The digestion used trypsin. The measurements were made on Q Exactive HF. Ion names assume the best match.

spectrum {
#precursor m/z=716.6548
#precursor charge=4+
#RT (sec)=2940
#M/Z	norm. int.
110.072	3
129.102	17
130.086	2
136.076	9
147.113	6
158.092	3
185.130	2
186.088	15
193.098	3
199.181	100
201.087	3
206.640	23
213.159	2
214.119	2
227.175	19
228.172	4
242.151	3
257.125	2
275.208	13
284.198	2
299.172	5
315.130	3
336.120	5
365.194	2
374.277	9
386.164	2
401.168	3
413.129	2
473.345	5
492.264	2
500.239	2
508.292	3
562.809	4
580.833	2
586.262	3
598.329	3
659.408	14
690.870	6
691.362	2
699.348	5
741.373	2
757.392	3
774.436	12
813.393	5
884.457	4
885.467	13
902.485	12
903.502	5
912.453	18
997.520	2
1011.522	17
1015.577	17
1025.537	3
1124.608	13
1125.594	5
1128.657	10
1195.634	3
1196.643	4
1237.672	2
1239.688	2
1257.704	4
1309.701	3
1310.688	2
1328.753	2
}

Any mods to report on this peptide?
No modification to report.

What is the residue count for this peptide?
The peptide has 26 residues.

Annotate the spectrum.
147.113 y1 +K; 275.208 y2 +K; 374.277 y3 +V; 473.345 y4 +V; 659.408 y6 +GE; 774.436 y7 +D; 1015.577 y9 +LQ; 508.292 y9 2+; 1128.657 y10 +L; 1257.704 y11 +E; 1328.753 y12 +A; 227.175 b2 +LI; 284.198 b3 +G; 129.102 y1-H2O; 130.086 y1-NH3; 885.467 y8-NH3; 1239.688 y11-H2O; 199.181 a2; 158.092 internal-AN-CO; 185.130 internal-LA; 186.088 internal-AN; 201.087 internal-AE; 213.159 internal-VL; 214.119 internal-NV; 228.172 internal-VK; 242.151 internal-LQ; 257.125 internal-ANA; 299.172 internal-LAN; 315.130 internal-NAE; 336.120 internal-GYD; 365.194 internal-HLN; 386.164 internal-ANAE; 401.168 internal-DGEV; 110.072 imm(H); 136.076 imm(Y)

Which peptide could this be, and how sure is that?
LIGYDIHLNVVLANAELLQDGEVVKK 99%

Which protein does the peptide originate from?
Putative snRNP Sm-like protein (PF1542, Q8U0P4), residues 31 to 56.

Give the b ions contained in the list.
b2 and b3.

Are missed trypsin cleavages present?
1 skipped, after K25.

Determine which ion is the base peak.
At m/z 199.181: a2, corresponding to the first 2 residues (LI), charge 1+, minus CO.